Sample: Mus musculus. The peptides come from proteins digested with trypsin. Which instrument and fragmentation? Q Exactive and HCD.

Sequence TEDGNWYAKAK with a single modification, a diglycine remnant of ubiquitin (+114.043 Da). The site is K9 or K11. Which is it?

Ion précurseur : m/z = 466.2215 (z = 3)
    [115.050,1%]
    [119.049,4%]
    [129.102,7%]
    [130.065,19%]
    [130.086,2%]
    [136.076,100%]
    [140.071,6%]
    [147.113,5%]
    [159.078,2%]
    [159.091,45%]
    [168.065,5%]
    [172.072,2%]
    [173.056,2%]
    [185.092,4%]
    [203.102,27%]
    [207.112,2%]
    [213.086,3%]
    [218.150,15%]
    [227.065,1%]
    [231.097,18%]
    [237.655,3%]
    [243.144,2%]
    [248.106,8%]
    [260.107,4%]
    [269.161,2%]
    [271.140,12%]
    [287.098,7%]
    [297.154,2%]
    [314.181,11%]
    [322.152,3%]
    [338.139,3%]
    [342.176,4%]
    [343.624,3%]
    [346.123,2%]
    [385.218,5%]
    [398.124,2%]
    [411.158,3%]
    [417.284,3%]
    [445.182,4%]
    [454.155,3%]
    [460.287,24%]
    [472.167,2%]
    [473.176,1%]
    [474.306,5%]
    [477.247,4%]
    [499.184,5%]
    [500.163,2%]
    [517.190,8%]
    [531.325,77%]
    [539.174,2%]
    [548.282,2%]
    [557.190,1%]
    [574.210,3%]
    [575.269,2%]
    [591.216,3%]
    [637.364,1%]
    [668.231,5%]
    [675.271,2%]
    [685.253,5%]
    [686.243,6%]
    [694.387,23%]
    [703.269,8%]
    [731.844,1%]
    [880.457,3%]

Localization to K9 is in line with y1 at 147.113 and y2 at 218.150; localization to K11 is not. Site = K9; peptide = TEDGNWYAK[GG]AK.

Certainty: 0.99
Identified fragments: 129.102 -> y1-H2O | 130.086 -> y1-NH3 | 136.076 -> immonium Y | 147.113 -> y1 | 159.091 -> immonium W | 172.072 -> GN internal | 173.056 -> DG internal | 203.102 -> a2 | 213.086 -> b2-H2O | 218.150 -> y2 | 231.097 -> b2 | 287.098 -> DGN internal | 314.181 -> AK[GG] internal | 346.123 -> b3 | 385.218 -> AK[GG]A internal | 460.287 -> y3 | 473.176 -> DGNW internal | 477.247 -> YAK[GG] internal | 500.163 -> b5-NH3 | 517.190 -> b5 | 531.325 -> y4 | 548.282 -> YAK[GG]A internal | 575.269 -> y9-NH3 2+ | 675.271 -> a6 | 685.253 -> b6-H2O | 686.243 -> b6-NH3 | 694.387 -> y5 | 703.269 -> b6